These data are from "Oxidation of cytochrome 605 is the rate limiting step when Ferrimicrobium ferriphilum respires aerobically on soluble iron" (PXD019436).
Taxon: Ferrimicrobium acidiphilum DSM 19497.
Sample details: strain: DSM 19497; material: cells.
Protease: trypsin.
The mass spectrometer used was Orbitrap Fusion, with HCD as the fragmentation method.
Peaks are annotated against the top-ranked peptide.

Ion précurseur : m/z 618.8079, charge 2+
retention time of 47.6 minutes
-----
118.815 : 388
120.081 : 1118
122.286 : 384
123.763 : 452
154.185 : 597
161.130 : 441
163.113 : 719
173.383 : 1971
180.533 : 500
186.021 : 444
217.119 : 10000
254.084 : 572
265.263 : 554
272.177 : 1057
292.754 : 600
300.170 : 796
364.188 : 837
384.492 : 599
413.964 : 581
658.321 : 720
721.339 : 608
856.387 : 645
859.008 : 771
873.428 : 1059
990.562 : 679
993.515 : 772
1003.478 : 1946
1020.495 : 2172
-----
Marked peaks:
217.119: y(2) +PT
364.188: y(3) +F
300.170: b(2) +WL
873.428: b(8)
1020.495: b(9) +F
1003.478: b(9)-NH3
272.177: a(2)
120.081: imm. F
Match: WLGGMLTNFPT
Estimated confidence: favoured
Observed mass: 1235.601 Da